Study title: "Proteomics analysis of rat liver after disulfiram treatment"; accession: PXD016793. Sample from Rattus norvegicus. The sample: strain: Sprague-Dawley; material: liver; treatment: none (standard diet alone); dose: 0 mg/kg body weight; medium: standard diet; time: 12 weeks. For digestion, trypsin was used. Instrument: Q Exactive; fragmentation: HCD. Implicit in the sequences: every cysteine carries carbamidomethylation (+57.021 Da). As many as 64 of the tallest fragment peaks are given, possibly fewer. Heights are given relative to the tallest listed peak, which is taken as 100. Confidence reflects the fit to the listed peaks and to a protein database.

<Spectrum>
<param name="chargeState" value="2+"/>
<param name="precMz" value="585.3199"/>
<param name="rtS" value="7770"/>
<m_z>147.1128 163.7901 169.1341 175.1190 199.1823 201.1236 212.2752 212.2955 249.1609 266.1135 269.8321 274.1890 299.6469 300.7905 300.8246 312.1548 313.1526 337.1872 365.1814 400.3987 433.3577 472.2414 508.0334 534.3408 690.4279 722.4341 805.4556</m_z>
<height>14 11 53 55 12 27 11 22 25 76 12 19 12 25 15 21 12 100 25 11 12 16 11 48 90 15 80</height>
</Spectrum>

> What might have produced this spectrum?
(pyro)-QGPVDGVFLVR (confidence 99%)

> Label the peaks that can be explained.
a4: 337.1872
y6: 690.4279
y7: 805.4556
b3: 266.1135
y1: 175.1190
y4: 534.3408
b4: 365.1814
int PVD: 312.1548
y2: 274.1890

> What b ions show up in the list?
b3 and b4.

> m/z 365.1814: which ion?
The peak at m/z 365.1814 is assigned to b4, which represents the first 4 residues (QGPV), charge 1+.

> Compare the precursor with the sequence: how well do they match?
With a calculated m/z of 585.3193, the error comes to +1.0 ppm.